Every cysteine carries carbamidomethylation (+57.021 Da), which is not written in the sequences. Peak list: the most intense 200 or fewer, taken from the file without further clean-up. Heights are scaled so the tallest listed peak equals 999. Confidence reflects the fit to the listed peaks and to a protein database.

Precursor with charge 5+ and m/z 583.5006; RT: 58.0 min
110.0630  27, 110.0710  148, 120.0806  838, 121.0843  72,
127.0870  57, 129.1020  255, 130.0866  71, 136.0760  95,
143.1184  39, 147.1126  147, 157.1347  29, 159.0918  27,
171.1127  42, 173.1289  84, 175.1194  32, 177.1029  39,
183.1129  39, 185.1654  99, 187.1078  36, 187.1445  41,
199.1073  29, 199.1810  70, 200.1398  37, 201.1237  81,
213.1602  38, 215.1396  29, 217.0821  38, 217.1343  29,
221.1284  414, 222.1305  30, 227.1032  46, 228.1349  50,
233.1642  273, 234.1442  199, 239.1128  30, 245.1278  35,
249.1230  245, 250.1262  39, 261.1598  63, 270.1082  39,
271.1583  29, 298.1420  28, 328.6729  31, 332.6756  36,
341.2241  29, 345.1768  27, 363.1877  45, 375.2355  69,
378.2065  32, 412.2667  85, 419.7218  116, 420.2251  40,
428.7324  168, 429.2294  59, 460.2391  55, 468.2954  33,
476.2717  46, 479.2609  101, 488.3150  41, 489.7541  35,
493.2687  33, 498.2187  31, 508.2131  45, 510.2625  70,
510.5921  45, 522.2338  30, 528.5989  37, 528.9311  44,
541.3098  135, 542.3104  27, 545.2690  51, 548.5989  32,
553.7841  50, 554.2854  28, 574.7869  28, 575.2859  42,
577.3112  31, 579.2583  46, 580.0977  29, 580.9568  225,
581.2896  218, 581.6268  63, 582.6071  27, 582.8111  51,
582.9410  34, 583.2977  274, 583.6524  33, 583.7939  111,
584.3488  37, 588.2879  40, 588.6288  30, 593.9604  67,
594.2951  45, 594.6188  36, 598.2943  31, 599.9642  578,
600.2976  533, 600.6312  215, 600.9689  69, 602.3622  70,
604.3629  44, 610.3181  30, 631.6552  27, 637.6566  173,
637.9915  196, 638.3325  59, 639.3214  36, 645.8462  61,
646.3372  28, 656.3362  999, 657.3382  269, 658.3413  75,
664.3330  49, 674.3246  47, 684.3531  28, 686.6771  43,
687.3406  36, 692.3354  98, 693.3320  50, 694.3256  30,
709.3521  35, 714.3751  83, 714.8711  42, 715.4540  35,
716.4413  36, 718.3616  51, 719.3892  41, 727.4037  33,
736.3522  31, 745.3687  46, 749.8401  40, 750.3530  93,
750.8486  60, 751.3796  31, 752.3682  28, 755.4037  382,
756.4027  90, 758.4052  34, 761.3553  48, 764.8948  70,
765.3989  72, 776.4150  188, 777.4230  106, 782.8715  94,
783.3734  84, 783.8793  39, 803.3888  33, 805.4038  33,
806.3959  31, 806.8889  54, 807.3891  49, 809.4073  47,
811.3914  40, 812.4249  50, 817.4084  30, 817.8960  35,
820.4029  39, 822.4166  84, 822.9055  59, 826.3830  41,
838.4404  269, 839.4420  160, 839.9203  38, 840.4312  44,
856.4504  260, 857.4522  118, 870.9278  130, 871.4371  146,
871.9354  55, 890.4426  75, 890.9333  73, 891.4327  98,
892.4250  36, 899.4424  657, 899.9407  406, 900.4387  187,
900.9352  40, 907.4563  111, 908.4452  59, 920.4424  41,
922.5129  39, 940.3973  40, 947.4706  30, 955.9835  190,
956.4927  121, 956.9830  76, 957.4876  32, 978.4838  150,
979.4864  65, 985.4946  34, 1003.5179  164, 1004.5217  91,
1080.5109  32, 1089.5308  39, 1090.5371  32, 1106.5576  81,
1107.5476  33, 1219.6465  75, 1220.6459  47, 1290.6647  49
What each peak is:
y1 +K: 147.1126
y2 +S: 234.1442
y3 +E: 363.1877
y4 +I: 476.2717
y5 +K: 604.3629
y6 +D: 719.3892
y7 +G: 776.4150
y8 +M: 907.4563
y9 +A: 978.4838
y9++: 489.7541
y10 +Q: 1106.5576
y10++: 553.7841
y11 +I: 1219.6465
y11++: 610.3181
y12 +A: 1290.6647
y12++: 645.8462
y13++ +H: 714.3751
y14++ +T: 764.8948
y14+++: 510.2625
y15++ +D: 822.4166
y15+++: 548.5989
y16++ +P: 870.9278
y16+++: 580.9568
y17++ +G: 899.4424
y17+++: 599.9642
y18++ +I: 955.9835
y18+++: 637.6566
y19+++ +F: 686.6771
b3 +RLA: 341.2241
b4 +A: 412.2667
b5 +E: 541.3098
b5++: 271.1583
b6 +D: 656.3362
b6++: 328.6729
b7 +V: 755.4037
b7++: 378.2065
b8 +T: 856.4504
b8++: 428.7324
b9 +F: 1003.5179
y1-H2O: 129.1020
y1-NH3: 130.0866
y3-H2O: 345.1768
y7-H2O: 758.4052
y8-NH3: 890.4426
y10-NH3: 1089.5308
y10-NH3++: 545.2690
y17-NH3++: 890.9333
y18-NH3++: 947.4706
b2-NH3++: 127.0870
b6-NH3: 639.3214
b8-H2O: 838.4404
b8-H2O++: 419.7218
b9-H2O: 985.4946
b13-H2O++: 684.3531
b15-H2O++: 803.3888
a7: 727.4037
precursor-NH3^5: 580.0977
internal-IG-CO: 143.1184
internal-IG: 171.1127
internal-VT-CO: 173.1289
internal-VT-H2O: 183.1129
internal-VT: 201.1237
internal-DT: 217.0821
internal-TF-CO: 221.1284
internal-FI-CO: 233.1642
internal-TH: 239.1128
internal-TF: 249.1230
internal-FI: 261.1598
internal-GPD: 270.1082
internal-PDTHA: 522.2338
imm(H): 110.0710
imm(F): 120.0806
imm(F) isotope: 121.0843
internal-TF-CO isotope: 222.1305
internal-TF isotope: 250.1262
b8-H2O++ isotope: 420.2251
y14+++ isotope: 510.5921
b5 isotope: 542.3104
y10++ isotope: 554.2854
y16+++ isotope: 581.2896
y16+++ 2nd isotope: 581.6268
y17+++ isotope: 600.2976
y17+++ 2nd isotope: 600.6312
y17+++ 3rd isotope: 600.9689
y18+++ isotope: 637.9915
b6 isotope: 657.3382
b6 2nd isotope: 658.3413
y13++ isotope: 714.8711
b7 isotope: 756.4027
y14++ isotope: 765.3989
y7 isotope: 777.4230
b8-H2O isotope: 839.4420
b8 isotope: 857.4522
y16++ isotope: 871.4371
y16++ 2nd isotope: 871.9354
y17-NH3++ isotope: 891.4327
y17++ isotope: 899.9407
y17++ 2nd isotope: 900.4387
y17++ 3rd isotope: 900.9352
y18++ isotope: 956.4927
y9 isotope: 979.4864
b9 isotope: 1004.5217
y10-NH3 isotope: 1090.5371
y11 isotope: 1220.6459
Likeliest peptide: RLAAEDVTFIGPDTHAIQAMGDKIESK
Reliability: 0.99
Error: -1.2 ppm; Explained intensity: 75%; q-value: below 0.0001; Source protein: Propionyl-CoA carboxylase alpha chain, mitochondrial (Pcca, Q91ZA3); Location: 151-177; Order not shown by the fragments: R1-A3

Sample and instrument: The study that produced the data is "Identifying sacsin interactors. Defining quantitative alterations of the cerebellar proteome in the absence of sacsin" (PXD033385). Species listed for the study: Homo sapiens and Mus musculus. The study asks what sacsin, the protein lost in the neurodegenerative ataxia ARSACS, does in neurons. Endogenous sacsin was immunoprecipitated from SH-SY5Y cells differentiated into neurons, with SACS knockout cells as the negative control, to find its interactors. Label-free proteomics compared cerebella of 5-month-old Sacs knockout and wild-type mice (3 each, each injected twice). Sample conditions: strain: C57BL/6; material: cerebellum; genotype: Sacs knockout; extract: whole tissue lysate (8 M urea); method: Orbitrap Exploris 480. Digest: trypsin. Peptide fragmentation: HCD.